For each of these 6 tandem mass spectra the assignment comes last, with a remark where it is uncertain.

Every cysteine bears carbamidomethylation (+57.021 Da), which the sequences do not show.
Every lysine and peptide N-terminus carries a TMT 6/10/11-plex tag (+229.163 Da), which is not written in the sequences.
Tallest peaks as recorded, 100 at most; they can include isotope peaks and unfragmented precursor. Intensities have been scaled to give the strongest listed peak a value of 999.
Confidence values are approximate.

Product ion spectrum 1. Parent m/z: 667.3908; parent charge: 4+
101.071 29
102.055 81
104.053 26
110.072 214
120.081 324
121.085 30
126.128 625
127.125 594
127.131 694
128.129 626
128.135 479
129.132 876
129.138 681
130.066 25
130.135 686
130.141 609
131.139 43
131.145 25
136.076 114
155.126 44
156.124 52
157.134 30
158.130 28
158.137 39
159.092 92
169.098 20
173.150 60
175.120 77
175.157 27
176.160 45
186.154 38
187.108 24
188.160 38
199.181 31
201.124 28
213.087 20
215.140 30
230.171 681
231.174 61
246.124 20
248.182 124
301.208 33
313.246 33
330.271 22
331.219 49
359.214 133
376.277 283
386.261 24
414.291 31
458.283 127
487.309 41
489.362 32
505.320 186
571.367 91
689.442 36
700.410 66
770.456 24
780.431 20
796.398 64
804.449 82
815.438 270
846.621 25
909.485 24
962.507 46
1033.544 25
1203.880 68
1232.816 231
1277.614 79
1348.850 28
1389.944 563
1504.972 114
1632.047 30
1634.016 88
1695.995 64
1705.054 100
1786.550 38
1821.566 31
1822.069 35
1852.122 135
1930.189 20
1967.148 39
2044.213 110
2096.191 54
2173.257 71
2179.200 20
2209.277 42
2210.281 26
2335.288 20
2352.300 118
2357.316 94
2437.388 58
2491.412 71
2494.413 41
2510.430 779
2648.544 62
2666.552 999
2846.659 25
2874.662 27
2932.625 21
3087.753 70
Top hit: EVLEDFAEDGEKKIK
Assignment confidence: almost certain
What each peak is:
y1: 376.277
y2: 489.362
y3: 846.621
y4: 1203.880
y6: 1389.944
y7: 1504.972
y8: 1634.016
y9: 1705.054
y10: 1852.122
y11: 1967.148
y12: 2096.191
y13: 2209.277
b1: 359.214
b2: 458.283
b3: 571.367
b4: 700.410
b5: 815.438
b6: 962.507
b7: 1033.544
b9: 1277.614
a1: 331.219
parent: 2666.552
imm. E: 102.055
imm. F: 120.081
whole tag: 230.171
reporter: 126.128
reporter: 127.125
reporter: 127.131
reporter: 128.129
reporter: 128.135
reporter: 129.132
reporter: 129.138
reporter: 130.135
reporter: 130.141
reporter: 131.139
reporter: 131.145
imm. F 13C: 121.085
whole tag 13C: 231.174
y13 13C: 2210.281

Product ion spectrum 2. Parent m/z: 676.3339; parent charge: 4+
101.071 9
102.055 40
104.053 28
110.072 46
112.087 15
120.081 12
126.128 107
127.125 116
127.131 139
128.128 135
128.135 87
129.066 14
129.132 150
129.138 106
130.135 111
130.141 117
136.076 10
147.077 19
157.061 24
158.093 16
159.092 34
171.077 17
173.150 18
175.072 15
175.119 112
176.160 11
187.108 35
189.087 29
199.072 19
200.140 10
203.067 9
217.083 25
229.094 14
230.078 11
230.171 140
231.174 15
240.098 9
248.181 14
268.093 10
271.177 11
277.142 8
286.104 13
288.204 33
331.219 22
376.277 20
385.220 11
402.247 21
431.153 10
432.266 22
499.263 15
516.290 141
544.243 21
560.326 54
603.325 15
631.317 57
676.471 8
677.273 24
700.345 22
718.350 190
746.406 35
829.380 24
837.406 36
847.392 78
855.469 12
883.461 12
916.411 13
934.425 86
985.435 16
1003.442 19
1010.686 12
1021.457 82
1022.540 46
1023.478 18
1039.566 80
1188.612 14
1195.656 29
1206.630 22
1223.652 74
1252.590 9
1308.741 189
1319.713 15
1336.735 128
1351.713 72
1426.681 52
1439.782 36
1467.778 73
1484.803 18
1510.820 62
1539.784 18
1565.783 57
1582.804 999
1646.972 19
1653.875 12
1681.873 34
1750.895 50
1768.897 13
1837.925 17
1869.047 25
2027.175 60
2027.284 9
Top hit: TTQWHRPSLMDVSSESDNNIR
Assignment confidence: almost certain
What each peak is:
y1: 175.119
y2: 288.204
y3: 402.247
y4: 516.290
y5: 631.317
y6: 718.350
y7: 847.392
y8: 934.425
y9: 1021.457
b1: 331.219
b2: 432.266
b3: 560.326
b4: 746.406
b5: 883.461
b6: 1039.566
b8: 1223.652
b9: 1336.735
b10: 1467.778
b11: 1582.804
b12: 1681.873
b13: 1768.897
y1-NH3: 158.093
y2-NH3: 271.177
y3-NH3: 385.220
y4-NH3: 499.263
y6-H2O: 700.345
y7-H2O: 829.380
y8-H2O: 916.411
y9-H2O: 1003.442
b6-NH3: 1022.540
b8-NH3: 1206.630
b8-H2O²⁺: 603.325
b9-NH3: 1319.713
b11-NH3: 1565.783
b13-H2O: 1750.895
b14-H2O: 1837.925
a5: 855.469
a8: 1195.656
a9: 1308.741
a10: 1439.782
a12: 1653.875
internal SS-CO: 147.077
internal SS-H2O: 157.061
internal SS: 175.072
internal VS: 187.108
internal SE-CO: 189.087
internal SE-H2O: 199.072
internal SD: 203.067
internal SE: 217.083
internal NN: 229.094
internal DN: 230.078
internal SDNN: 431.153
internal PSLMD: 544.243
imm. Q: 101.071
imm. E: 102.055
imm. M: 104.053
imm. H: 110.072
imm. R-NH3: 112.087
imm. W: 159.092
whole tag: 230.171
reporter: 126.128
reporter: 127.125
reporter: 127.131
reporter: 128.128
reporter: 128.135
reporter: 129.132
reporter: 129.138
reporter: 130.135
reporter: 130.141
whole tag 13C: 231.174

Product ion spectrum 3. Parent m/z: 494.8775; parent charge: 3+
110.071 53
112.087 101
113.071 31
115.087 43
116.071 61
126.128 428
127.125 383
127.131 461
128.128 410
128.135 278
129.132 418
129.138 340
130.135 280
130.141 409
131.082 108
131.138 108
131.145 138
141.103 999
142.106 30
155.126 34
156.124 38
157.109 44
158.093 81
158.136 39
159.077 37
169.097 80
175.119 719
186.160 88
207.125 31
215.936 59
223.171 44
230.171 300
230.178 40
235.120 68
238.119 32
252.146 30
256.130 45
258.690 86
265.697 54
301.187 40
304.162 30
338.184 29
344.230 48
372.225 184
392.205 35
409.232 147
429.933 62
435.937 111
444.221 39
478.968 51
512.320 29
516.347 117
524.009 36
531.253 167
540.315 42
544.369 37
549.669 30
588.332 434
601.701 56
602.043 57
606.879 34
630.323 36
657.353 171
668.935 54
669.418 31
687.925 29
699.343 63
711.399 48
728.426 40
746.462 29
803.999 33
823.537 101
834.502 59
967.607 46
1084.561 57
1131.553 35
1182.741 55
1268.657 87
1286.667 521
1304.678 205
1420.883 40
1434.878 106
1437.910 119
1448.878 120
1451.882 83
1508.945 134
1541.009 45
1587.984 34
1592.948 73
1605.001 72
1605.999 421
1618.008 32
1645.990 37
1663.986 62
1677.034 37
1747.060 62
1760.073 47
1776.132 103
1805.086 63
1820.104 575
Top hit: RSDS[Phospho]VSAS[Phospho]ER
Assignment confidence: about even
Also possible: RSDS[Phospho]VS[Phospho]ASER [about even]
These differ only in where the modification sits.
What each peak is (best match):
y1: 175.119
y2: 304.162
b3: 588.332
y1-H2O: 157.109
y1-NH3: 158.093
y4-H3PO4: 444.221
y5-H3PO4: 531.253
y6-H3PO4: 630.323
b4-H3PO4: 657.353
imm. R-NH3: 112.087
whole tag: 230.171
reporter: 126.128
reporter: 127.125
reporter: 127.131
reporter: 128.128
reporter: 128.135
reporter: 129.132
reporter: 129.138
reporter: 130.135
reporter: 130.141
reporter: 131.138
reporter: 131.145

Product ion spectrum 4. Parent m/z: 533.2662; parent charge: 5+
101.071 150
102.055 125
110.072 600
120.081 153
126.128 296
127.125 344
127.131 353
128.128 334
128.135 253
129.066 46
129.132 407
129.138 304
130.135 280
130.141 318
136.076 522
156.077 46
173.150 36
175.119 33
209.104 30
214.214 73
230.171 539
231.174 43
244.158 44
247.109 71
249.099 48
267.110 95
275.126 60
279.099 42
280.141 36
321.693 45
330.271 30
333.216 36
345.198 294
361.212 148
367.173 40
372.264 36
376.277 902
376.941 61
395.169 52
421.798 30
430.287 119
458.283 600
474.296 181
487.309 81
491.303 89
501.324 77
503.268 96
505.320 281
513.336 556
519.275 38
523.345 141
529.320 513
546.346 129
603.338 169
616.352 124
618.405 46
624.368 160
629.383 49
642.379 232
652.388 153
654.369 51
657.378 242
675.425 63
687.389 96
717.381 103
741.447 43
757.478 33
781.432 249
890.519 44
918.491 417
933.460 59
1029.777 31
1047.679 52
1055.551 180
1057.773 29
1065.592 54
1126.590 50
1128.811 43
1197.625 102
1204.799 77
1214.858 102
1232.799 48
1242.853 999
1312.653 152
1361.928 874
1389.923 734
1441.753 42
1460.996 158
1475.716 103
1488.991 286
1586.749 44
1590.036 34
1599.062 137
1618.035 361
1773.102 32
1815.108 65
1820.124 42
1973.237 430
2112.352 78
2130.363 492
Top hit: MLENTDNSSPSTEHSQGLEK
Assignment confidence: almost certain
What each peak is:
y1: 376.277
y2: 505.320
y3: 618.405
y4: 675.425
y6: 890.519
y11: 1441.753
b1: 361.212
b2: 474.296
b3: 603.338
b4: 717.381
b6: 933.460
y2-H2O: 487.309
y2-H2O²⁺: 244.158
a1: 333.216
imm. Q: 101.071
imm. E: 102.055
imm. H: 110.072
whole tag: 230.171
reporter: 126.128
reporter: 127.125
reporter: 127.131
reporter: 128.128
reporter: 128.135
reporter: 129.132
reporter: 129.138
reporter: 130.135
reporter: 130.141
whole tag 13C: 231.174

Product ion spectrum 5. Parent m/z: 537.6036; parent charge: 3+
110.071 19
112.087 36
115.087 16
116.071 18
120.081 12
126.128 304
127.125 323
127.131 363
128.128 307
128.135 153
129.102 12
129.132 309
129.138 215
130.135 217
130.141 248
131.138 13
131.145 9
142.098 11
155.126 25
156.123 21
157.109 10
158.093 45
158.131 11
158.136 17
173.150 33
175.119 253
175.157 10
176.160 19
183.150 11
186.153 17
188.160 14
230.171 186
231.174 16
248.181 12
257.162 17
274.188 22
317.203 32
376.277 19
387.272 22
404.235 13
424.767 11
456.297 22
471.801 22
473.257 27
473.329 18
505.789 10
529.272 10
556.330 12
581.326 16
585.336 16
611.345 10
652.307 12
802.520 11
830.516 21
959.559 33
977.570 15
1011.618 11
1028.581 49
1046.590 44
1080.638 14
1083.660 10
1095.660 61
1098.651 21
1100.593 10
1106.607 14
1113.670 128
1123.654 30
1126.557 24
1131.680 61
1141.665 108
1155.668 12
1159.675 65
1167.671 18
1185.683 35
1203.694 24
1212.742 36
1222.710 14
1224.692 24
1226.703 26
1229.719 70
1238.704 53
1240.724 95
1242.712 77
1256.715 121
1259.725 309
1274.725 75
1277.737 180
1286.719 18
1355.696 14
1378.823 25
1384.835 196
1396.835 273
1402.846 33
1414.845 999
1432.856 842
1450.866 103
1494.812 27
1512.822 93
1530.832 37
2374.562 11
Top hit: SSS[Phospho]KES[Phospho]LVR
Assignment confidence: highly likely
What each peak is:
y1: 175.119
y2: 274.188
y3: 387.272
b1: 317.203
b2: 404.235
b5²⁺: 529.272
y1-H2O: 157.109
y1-NH3: 158.093
y2-NH3: 257.162
y4-H3PO4: 456.297
y5-H3PO4: 585.336
y6-H3PO4²⁺: 471.801
b3-H3PO4: 473.257
b4-H3PO4: 830.516
b5-H3PO4: 959.559
b6-H3PO4: 1126.557
imm. R-NH3: 112.087
whole tag: 230.171
reporter: 126.128
reporter: 127.125
reporter: 127.131
reporter: 128.128
reporter: 128.135
reporter: 129.132
reporter: 129.138
reporter: 130.135
reporter: 130.141
reporter: 131.138
reporter: 131.145
whole tag 13C: 231.174

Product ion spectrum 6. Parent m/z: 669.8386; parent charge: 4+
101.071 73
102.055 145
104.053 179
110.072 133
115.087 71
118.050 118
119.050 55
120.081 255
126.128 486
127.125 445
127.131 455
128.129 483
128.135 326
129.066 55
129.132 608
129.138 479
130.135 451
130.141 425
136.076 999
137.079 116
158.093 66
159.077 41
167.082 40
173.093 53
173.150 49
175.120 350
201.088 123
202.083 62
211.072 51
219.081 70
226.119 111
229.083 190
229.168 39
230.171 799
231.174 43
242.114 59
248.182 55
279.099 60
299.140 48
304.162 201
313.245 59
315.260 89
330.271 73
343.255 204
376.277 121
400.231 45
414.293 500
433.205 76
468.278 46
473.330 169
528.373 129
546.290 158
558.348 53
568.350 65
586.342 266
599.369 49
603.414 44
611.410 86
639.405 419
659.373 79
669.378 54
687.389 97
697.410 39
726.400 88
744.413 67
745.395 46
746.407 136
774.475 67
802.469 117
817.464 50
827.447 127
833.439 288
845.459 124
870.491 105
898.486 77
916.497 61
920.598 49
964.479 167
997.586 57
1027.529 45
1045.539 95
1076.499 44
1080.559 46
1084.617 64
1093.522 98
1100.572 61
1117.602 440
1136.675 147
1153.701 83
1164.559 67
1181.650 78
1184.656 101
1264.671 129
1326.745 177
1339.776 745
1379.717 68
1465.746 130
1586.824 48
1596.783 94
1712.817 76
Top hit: IAPQYYDMSNFPQCEAKR
Assignment confidence: almost certain
What each peak is:
y1: 175.120
y3: 603.414
y7: 1117.602
y8: 1264.671
y10: 1465.746
y11: 1596.783
b1: 343.255
b2: 414.293
b4: 639.405
b5: 802.469
b7: 1080.559
y1-NH3: 158.093
y7-NH3: 1100.572
a1: 315.260
a4: 611.410
a5: 774.475
internal EAK: 558.348
imm. Q: 101.071
imm. E: 102.055
imm. M: 104.053
imm. F: 120.081
imm. Y: 136.076
whole tag: 230.171
reporter: 126.128
reporter: 127.125
reporter: 127.131
reporter: 128.129
reporter: 128.135
reporter: 129.132
reporter: 129.138
reporter: 130.135
reporter: 130.141
imm. Y 13C: 137.079
whole tag 13C: 231.174

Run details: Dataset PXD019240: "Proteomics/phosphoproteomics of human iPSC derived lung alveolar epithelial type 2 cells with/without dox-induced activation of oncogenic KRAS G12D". Sample origin: Homo sapiens. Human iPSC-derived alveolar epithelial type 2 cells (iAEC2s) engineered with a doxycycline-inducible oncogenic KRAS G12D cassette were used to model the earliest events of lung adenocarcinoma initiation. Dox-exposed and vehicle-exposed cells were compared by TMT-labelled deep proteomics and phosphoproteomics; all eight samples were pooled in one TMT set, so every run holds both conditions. Digestion of the proteins employed trypsin. Tandem mass spectra were obtained on Q Exactive HF-X. Fragments with a clear isotope pattern were recalculated as singly charged ions.